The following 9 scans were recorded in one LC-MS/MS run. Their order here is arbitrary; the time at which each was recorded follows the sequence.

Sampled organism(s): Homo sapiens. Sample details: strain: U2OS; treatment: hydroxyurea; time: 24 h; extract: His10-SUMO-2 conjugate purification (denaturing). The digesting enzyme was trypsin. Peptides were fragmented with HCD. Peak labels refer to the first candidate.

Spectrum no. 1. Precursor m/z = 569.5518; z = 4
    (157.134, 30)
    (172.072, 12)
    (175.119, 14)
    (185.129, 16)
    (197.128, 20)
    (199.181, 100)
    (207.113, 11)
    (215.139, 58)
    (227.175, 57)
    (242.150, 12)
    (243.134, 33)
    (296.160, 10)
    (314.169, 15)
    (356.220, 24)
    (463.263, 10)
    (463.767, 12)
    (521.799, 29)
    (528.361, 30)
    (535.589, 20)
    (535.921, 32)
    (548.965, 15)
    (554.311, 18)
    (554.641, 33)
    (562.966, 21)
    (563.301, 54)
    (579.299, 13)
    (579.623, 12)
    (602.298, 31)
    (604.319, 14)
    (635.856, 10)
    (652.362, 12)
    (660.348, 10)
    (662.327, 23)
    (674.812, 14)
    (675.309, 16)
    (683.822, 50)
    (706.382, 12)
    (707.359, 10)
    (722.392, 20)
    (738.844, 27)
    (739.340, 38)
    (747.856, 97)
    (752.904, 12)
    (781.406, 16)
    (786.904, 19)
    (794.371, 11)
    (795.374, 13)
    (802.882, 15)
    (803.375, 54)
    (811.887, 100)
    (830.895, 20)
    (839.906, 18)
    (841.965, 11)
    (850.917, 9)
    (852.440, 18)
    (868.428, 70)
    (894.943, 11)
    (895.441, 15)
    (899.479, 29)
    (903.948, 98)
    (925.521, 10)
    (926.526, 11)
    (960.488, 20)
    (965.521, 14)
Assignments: y_4 at 604.319, y_10(2+) at 602.298, y_11(2+) +Y at 683.822, y_12(2+) +Q at 747.856, y_13(2+) +Q at 811.887, y_14(2+) +L at 868.428, y_15(2+) +A at 903.948, y_16(2+) +L at 960.488, b_2 +LL at 227.175, b_3 +E at 356.220, y_11-17(2+) at 675.309, y_12-17(2+) at 739.340, y_13-18(2+) at 802.882, y_13-17(2+) at 803.375, y_15-18(2+) at 894.943, y_15-17(2+) at 895.441, a_2 at 199.181, int LA-28 at 157.134, int LA at 185.129, int LE-28 at 215.139, int LQ at 242.150, int LE at 243.134, int ELA-18 at 296.160, int ELA at 314.169
Match: LLELALQQYPRGSSDRWDK
Certainty: 0.99
RT (min): 58.6

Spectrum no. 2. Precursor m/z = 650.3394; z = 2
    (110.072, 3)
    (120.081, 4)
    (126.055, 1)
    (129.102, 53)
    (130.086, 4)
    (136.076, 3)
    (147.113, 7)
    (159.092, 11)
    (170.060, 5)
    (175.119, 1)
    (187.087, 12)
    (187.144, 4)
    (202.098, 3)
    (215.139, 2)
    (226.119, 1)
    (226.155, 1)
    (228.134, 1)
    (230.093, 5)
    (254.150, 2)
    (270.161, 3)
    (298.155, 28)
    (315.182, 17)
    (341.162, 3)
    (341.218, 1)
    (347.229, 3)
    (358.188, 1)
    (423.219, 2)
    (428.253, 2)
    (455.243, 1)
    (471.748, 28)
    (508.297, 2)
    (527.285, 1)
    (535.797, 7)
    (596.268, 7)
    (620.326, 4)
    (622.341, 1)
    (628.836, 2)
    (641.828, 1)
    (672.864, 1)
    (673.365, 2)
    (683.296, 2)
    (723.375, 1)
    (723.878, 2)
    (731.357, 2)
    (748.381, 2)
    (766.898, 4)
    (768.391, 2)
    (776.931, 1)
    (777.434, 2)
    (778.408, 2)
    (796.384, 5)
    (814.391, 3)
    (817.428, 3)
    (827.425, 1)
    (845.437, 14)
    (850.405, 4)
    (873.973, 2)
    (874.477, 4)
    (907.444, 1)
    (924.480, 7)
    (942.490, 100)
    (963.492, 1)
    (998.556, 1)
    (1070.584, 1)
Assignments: y_1 +K at 147.113, y_3 +SI at 347.229, y_6 +GTD at 620.326, y_7 +Q at 748.381, y_8 +P at 845.437, y_8(2+) at 423.219, y_9 +P at 942.490, y_9(2+) at 471.748, y_10 +K at 1070.584, y_10(2+) at 535.797, b_1 +[+43.0058]-W at 230.093, b_2 +K at 358.188, b_3 +P at 455.243, y_1-18 at 129.102, y_1-17 at 130.086, y_7-17 at 731.357, y_8-18 at 827.425, y_9-18 at 924.480, y_10-17(2+) at 527.285, b_2-17 at 341.162, a_1 at 202.098, precursor-17(2+) at 641.828, int PQ at 226.119, int KP at 226.155, int PPQGTD at 596.268, W immonium at 159.092
Match: [+43.0058]-WKPPQGTDSIK
Certainty: 0.99
RT (min): 46.1

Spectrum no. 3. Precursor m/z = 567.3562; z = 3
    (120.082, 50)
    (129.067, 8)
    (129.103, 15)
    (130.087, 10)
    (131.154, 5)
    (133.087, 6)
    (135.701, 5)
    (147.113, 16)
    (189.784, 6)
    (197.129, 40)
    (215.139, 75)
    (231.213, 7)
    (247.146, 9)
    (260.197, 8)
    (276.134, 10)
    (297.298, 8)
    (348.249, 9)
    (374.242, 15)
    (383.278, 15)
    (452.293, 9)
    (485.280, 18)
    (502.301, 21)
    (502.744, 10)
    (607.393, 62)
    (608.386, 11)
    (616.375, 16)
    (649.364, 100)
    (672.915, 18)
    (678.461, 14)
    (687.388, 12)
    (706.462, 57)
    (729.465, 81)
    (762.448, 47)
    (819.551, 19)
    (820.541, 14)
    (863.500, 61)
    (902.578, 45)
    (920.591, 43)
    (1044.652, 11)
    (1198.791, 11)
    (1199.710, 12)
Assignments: y_1 +K at 147.113, y_2 +I at 260.197, y_3 +N at 374.242, y_4 +Q at 502.301, y_5 +F at 649.364, y_6 +L at 762.448, y_7 +T at 863.500, y_10(2+) +RVL at 616.375, y_11(2+) +L at 672.915, y_12(2+) +L at 729.465, y_1-18 at 129.103, y_1-17 at 130.087, y_4-17 at 485.280, b_5-18 at 607.393, b_5-17 at 608.386, b_6-18 at 706.462, b_7-18 at 819.551, b_7-17 at 820.541, b_8-18 at 920.591, a_2 at 215.139, int FQ at 276.134, int LLR at 383.278, F immonium at 120.082
Match: EILLRVLTLFQNIK
Certainty: 0.99
RT (min): 95.5

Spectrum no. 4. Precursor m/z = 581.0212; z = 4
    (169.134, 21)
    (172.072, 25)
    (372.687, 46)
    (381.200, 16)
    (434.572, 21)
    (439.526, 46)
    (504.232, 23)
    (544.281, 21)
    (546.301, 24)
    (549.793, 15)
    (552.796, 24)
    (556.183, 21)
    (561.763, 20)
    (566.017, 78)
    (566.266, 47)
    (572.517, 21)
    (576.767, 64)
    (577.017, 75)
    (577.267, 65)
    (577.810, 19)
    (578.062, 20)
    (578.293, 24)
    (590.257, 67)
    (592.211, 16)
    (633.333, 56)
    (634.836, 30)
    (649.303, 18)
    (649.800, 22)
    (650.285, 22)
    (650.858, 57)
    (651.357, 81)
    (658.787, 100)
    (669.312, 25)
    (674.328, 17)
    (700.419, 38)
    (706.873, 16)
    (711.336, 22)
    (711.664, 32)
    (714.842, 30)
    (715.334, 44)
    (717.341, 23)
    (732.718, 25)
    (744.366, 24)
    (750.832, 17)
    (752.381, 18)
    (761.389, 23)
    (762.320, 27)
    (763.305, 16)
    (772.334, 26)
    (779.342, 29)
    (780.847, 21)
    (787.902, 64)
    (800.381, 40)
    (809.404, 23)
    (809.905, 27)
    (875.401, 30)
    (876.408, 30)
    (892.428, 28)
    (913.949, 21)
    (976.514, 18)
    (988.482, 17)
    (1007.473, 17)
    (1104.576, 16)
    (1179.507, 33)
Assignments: y_4 at 546.301, y_5 +S at 633.333, y_6 +Q at 761.389, y_6(2+) at 381.200, y_8(2+) +MD at 504.232, y_10 +GD at 1179.507, y_10(2+) at 590.257, y_11(2+) +H at 658.787, y_11(3+) at 439.526, y_12(2+) +L at 715.334, y_14(2+) +GL at 800.381, y_16(2+) +NL at 913.949, y_18(3+) +GH at 674.328, y_19(3+) +E at 717.341, b_1 +[+43.0058]-Q at 172.072, b_7 at 779.342, b_8 +L at 892.428, b_14(2+) at 780.847, y_6-17 at 744.366, y_6-17(2+) at 372.687, b_5-17 at 592.211, b_7-17 at 762.320, b_8-17 at 875.401, b_9-17 at 988.482, b_12-17(2+) at 649.303, b_14-17(2+) at 772.334, precursor-17(4+) at 576.767, precursor-17(4+) 13C at 577.017, precursor-17(4+) 13C2 at 577.267, b_12-17(2+) 13C at 649.800, b_8-17 13C at 876.408
Match: [+43.0058]-QEGHNLGLLHGDMDQSERNK
Certainty: 0.99
RT (min): 41.0

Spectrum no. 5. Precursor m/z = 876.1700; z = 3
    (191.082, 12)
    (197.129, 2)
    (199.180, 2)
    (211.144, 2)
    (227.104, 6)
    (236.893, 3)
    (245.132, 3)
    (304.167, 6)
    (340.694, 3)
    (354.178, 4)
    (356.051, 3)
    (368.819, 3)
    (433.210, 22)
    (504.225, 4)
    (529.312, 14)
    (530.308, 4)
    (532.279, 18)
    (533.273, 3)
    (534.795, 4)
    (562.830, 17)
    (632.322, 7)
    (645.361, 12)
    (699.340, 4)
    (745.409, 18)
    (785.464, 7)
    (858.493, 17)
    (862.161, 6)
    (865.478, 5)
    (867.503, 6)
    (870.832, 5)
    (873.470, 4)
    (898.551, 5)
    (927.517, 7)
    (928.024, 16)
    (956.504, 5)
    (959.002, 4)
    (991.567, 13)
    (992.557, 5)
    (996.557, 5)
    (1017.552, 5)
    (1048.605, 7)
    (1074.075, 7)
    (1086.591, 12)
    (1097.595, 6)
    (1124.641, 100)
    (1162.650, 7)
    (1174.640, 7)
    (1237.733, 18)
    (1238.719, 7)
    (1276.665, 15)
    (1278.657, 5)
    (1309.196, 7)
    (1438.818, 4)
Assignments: y_4 at 529.312, y_6 +QK at 785.464, y_7 +I at 898.551, y_9 +PE at 1124.641, y_9(2+) at 562.830, y_10 +L at 1237.733, y_15(2+) at 927.517, y_16(2+) +K at 991.567, b_1 +[+43.0058]-F at 191.082, b_2 +L at 304.167, b_3 +E at 433.210, b_4 +V at 532.279, b_5 +I at 645.361, b_10 at 1276.665, b_19(2+) at 1162.650, int LP at 211.144, int PE at 227.104, int PF at 245.132
Match: [+43.0058]-FLEVIKPFC[+57.0215]VILPEIQKPERK
Certainty: 0.99
RT (min): 95.6

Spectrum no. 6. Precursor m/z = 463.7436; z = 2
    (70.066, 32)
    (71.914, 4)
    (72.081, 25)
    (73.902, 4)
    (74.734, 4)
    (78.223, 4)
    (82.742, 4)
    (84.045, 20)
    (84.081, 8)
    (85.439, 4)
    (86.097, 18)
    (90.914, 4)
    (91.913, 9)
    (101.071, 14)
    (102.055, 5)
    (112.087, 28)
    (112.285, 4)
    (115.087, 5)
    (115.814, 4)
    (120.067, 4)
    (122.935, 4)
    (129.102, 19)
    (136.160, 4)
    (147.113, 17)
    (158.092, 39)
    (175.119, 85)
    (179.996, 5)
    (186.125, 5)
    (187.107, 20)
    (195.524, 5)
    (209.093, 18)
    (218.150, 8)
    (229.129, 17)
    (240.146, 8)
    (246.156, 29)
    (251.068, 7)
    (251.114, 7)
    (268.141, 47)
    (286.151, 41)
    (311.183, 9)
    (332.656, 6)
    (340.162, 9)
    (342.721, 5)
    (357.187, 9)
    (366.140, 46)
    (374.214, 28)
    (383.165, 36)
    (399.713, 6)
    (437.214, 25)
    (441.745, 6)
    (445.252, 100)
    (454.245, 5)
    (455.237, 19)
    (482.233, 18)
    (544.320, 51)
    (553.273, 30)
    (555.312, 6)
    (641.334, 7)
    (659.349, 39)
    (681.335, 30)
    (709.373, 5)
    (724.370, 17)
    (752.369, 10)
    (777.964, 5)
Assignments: y_1 +R at 175.119, y_2 +A at 246.156, y_3 +Q at 374.214, y_4 +A at 445.252, y_5 +V at 544.320, y_6 +D at 659.349, b_2 +[-17.0265]-QR at 268.141, b_3 +D at 383.165, b_4 +V at 482.233, b_5 +A at 553.273, b_6 +Q at 681.335, b_7 +A at 752.369, y_1-17 at 158.092, y_2-17 at 229.129, y_3-17 at 357.187, y_6-18 at 641.334, y_7-17(2+) at 399.713, b_2-17 at 251.114, b_3-17 at 366.140, b_6-17(2+) at 332.656, a_1 at 84.045, a_2 at 240.146, a_7 at 724.370, V immonium at 72.081, Q immonium at 101.071, R-17 immonium at 112.087
Match: [-17.0265]-QRDVAQAR
Certainty: 0.99
RT (min): 13.0

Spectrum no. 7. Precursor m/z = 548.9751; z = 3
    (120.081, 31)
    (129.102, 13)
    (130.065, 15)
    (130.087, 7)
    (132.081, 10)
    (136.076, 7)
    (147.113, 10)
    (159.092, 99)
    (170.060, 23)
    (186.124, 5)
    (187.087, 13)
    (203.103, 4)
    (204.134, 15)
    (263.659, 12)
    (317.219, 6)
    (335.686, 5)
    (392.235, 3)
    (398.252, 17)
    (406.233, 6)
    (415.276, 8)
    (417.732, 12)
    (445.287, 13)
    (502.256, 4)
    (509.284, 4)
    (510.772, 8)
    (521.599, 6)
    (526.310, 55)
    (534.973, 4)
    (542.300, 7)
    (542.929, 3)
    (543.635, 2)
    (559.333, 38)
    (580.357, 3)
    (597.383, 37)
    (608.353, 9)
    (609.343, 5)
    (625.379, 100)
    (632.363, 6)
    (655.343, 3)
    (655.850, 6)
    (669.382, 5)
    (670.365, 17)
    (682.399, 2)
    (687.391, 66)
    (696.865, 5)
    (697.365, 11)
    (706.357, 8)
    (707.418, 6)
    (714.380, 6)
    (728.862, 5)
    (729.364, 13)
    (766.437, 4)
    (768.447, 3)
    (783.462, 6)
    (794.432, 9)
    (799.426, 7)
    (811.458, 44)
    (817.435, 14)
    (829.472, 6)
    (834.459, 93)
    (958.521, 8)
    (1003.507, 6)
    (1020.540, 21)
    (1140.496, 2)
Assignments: y_1 +K at 147.113, y_4 +ARA at 445.287, y_5 +N at 559.333, y_6 +Q at 687.391, y_7 +F at 834.459, y_7(2+) at 417.732, y_8 +W at 1020.540, y_8(2+) at 510.772, b_3 +[+43.0058]-RVV at 398.252, b_4 +Q at 526.310, b_4(2+) at 263.659, b_5 +V at 625.379, b_6 +W at 811.458, b_6(2+) at 406.233, b_7 +F at 958.521, b_11(2+) at 714.380, y_1-18 at 129.102, y_1-17 at 130.087, y_5-17 at 542.300, y_6-17 at 670.365, y_6-17(2+) at 335.686, y_7-17 at 817.435, y_8-17 at 1003.507, y_8-17(2+) at 502.256, b_4-17 at 509.284, b_5-17 at 608.353, b_6-17 at 794.432, a_5 at 597.383, a_6 at 783.462, F immonium at 120.081, W immonium at 159.092
Match: [+43.0058]-RVVQVWFQNARAK
Certainty: 0.99
RT (min): 61.8

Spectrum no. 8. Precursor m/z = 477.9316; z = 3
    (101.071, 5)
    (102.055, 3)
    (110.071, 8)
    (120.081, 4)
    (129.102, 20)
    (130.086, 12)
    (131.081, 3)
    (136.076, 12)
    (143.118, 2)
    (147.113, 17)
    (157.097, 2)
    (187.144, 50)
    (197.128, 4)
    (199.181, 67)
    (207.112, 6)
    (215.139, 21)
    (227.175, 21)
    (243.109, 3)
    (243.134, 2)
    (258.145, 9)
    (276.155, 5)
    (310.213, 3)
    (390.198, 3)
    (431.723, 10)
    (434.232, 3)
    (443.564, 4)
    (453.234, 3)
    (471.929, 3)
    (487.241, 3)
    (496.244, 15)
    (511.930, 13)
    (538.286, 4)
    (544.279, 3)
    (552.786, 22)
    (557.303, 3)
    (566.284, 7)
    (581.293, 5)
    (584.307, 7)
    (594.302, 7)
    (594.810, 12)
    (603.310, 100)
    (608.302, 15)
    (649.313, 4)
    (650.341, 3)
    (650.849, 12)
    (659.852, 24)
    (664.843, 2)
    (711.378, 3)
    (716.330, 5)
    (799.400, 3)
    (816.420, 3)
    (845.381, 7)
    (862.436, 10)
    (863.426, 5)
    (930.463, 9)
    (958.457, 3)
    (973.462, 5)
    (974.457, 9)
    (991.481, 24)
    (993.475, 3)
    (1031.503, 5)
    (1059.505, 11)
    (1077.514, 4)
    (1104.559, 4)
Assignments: y_1 +K at 147.113, y_2 +E at 276.155, y_3 +N at 390.198, y_6 +TGT at 649.313, y_8 +GR at 862.436, y_8(2+) at 431.723, y_9 +E at 991.481, y_9(2+) at 496.244, y_10 +L at 1104.559, y_10(2+) at 552.786, y_11(2+) +T at 603.310, y_12(2+) +L at 659.852, b_2 +LL at 227.175, y_1-18 at 129.102, y_1-17 at 130.086, y_2-18 at 258.145, y_9-18 at 973.462, y_9-17 at 974.457, y_9-18(2+) at 487.241, y_11-18(2+) at 594.302, y_12-18(2+) at 650.849, b_3-18 at 310.213, a_2 at 199.181, precursor-18(3+) at 471.929, int LT-28 at 187.144, int LT-18 at 197.128, int LT at 215.139, int LE at 243.134, E immonium at 102.055
Match: LLTLEGRTGTNEK
Certainty: 0.99
RT (min): 32.4

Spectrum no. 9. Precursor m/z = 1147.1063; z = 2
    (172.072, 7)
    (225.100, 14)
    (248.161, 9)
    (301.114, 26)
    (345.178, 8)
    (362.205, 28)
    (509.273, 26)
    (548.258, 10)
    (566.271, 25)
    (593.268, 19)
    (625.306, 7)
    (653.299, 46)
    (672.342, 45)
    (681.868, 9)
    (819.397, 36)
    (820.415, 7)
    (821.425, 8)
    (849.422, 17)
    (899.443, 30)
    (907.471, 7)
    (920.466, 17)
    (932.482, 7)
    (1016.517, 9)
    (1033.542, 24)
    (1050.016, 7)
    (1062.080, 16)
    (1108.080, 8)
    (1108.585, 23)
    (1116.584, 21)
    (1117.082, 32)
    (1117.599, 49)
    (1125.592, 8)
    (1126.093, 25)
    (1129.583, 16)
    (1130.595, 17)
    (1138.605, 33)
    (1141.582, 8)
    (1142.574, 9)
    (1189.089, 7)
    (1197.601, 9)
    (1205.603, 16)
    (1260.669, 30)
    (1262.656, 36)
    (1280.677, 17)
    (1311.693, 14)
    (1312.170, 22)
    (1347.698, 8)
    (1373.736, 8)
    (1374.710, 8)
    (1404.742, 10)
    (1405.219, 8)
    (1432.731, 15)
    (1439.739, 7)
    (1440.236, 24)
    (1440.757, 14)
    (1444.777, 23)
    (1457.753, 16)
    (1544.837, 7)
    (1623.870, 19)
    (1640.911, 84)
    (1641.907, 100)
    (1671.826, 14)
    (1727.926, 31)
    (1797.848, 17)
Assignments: y_2 +TK at 248.161, y_3 +N at 362.205, y_4 +F at 509.273, y_5 +Y at 672.342, y_6 +F at 819.397, y_7 +L at 932.482, y_11 at 1373.736, y_12 +A at 1444.777, y_14 +PV at 1640.911, y_15 +S at 1727.926, b_1 +[+43.0058]-Q at 172.072, b_5 at 566.271, b_6 +S at 653.299, b_8 +PV at 849.422, b_9 +A at 920.466, b_10 +L at 1033.542, b_12 +LN at 1260.669, y_3-17 at 345.178, y_14-17 at 1623.870, b_5-18 at 548.258, b_10-17 at 1016.517, b_11-17 at 1129.583, b_14-17 at 1457.753, a_6 at 625.306, a_8 at 821.425, precursor-17(2+) at 1138.605, int SH at 225.100, b_11-17 13C at 1130.595, y_14 13C at 1641.907
Match: [+43.0058]-QLGSHSPVALLNTLFYFNTK
Certainty: 0.99
RT (min): 101.8